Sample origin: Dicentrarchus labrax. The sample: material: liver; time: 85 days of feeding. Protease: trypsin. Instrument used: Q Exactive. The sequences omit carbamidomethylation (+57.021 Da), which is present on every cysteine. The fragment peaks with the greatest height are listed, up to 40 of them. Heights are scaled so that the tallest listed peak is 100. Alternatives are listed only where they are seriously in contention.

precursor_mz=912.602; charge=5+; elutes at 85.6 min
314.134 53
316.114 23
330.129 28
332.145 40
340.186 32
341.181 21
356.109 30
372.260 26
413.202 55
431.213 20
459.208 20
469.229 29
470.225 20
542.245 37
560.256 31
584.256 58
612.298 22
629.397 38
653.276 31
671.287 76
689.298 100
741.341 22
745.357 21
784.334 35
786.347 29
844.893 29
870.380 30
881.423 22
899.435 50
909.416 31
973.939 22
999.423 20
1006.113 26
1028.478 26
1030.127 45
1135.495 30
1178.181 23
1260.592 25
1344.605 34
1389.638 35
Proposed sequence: TETVEEPIEEDAEAAEEPDKEAAEEEAEVEEEEEDKEKPK, probability 90%
Mods: none | Molecular formula: C188H292N44O87 | Monoisotopic mass: 4557.9777 Da | Matched intensity: 76% | Bonds covered: 15 of 39 | Precursor neutral mass: 4557.974 Da | Order taken from the database: T1-T3, E10-A14, A15-E24, A27-V29, E31-D35, K36-E37, K38-K40
Peak annotations:
b6: 689.298
b6-H2O: 671.287
PIEED internal: 584.256
b4-H2O: 413.202
b3-H2O: 314.134
b8: 899.435
b3: 332.145
y5: 629.397
b5-H2O: 542.245
y11: 1389.638
EPI internal: 340.186
b5: 560.256
y15++: 909.416
b7: 786.347
EEPI internal: 469.229
y14++: 844.893
AEE internal: 330.129
y26+++: 1006.113
y3: 372.260
b9: 1028.478
y10: 1260.592
EDA internal: 316.114
PDKEAA internal: 612.298
y16++: 973.939
b8-H2O: 881.423
PDK internal: 341.181
EPDK internal: 470.225
b4: 431.213
ETVE internal: 459.208